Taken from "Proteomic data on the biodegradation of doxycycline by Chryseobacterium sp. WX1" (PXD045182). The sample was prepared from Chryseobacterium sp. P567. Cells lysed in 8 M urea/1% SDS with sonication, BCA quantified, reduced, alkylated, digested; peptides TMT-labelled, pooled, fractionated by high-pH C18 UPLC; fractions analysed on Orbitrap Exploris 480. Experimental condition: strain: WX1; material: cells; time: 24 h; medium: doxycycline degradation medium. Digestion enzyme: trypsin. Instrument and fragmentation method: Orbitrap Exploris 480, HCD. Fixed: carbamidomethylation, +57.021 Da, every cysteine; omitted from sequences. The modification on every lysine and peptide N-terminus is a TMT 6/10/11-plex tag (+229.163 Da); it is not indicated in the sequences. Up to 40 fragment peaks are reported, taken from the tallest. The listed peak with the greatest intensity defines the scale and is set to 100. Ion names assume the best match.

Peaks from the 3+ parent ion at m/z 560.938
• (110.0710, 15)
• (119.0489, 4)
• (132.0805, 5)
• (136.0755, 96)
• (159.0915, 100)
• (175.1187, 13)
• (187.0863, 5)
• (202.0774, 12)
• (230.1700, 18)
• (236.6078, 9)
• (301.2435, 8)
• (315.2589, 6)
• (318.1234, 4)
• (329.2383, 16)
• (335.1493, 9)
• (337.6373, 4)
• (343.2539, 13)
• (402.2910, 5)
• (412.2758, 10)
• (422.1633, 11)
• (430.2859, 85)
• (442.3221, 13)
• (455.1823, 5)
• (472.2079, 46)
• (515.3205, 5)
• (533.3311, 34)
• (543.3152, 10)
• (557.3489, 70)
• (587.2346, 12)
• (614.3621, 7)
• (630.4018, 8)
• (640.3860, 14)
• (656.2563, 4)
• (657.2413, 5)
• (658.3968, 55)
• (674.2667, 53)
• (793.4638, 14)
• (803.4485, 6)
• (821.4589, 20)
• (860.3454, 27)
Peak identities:
175.1187	y1
335.1493	y2
472.2079	y3
236.6078	y3^2+
587.2346	y4
674.2667	y5
337.6373	y5^2+
860.3454	y6
329.2383	b1
442.3221	b2
557.3489	b3
658.3968	b4
821.4589	b5
318.1234	y2-17
455.1823	y3-17
656.2563	y5-18
657.2413	y5-17
422.1633	y6-17^2+
640.3860	b4-18
803.4485	b5-18
301.2435	a1
630.4018	a4
793.4638	a5
110.0710	imm(H)
136.0755	imm(Y)
159.0915	imm(W)
230.1700	cleaved tag
Proposed sequence: VLDTYWSDHCR
Match probability: 0.99
PTMs: only the fixed ones; Measured neutral mass: 1679.792 Da; Residues whose order the peaks leave open: none